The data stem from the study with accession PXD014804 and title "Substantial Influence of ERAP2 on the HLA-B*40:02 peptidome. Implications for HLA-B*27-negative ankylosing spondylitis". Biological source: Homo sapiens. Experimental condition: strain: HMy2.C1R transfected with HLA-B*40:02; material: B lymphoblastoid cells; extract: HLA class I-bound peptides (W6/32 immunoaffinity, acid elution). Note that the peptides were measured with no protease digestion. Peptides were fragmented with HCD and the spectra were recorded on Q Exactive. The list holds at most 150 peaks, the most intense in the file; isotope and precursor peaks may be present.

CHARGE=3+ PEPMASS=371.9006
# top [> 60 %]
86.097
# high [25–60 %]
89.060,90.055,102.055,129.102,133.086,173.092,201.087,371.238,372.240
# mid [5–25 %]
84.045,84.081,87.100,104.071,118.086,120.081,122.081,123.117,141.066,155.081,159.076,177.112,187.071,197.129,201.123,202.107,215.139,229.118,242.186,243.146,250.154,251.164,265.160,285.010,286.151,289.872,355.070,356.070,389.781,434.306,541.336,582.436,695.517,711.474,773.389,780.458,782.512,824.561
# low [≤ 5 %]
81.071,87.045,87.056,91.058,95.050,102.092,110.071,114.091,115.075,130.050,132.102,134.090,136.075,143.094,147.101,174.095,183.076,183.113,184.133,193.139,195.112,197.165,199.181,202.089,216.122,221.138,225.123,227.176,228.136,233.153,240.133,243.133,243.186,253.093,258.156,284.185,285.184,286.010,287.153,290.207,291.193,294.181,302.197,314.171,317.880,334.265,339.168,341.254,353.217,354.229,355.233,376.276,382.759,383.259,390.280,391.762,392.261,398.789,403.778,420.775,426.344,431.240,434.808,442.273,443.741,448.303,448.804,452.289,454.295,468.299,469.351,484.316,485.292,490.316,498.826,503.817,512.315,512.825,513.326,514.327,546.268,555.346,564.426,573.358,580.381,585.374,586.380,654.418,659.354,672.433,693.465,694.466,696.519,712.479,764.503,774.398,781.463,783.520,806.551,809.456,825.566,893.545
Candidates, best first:
1) AEIKVKLIEA (about even)
2) IKVKLEAEIA (about even)
The evidence is split between these peptides.
Peaks accounted for (top candidate): 86.097 (imm. L/I), 201.087 (b(2)+), 90.055 (y(1)+), 173.092 (a(2)+), 102.055 (imm. E), 84.045 (imm. E-H2O), 84.081 (imm. K-NH3), 87.100 (imm. L/I 13C), 782.512 (b(7)+), 541.336 (b(5)+), 448.303 (b(8)++), 391.762 (b(7)++), 202.089 (b(2)+ 13C), 382.759 (b(7)-H2O++), 503.817 (b(9)-H2O++), 91.058 (y(1)+ 13C), 469.351 (int IKVK), 341.254 (int IKV), 383.259 (b(7)-H2O++ 13C), 654.418 (y(6)-H2O+), 764.503 (b(7)-H2O+), 783.520 (b(7)+ 13C), 314.171 (b(3)+), 512.825 (b(9)++), 484.316 (int KLIE), 392.261 (b(7)++ 13C), 174.095 (a(2)+ 13C), 672.433 (y(6)+), 573.358 (y(5)+), 183.076 (b(2)-H2O+), 555.346 (y(5)-H2O+), 448.804 (b(8)++ 13C)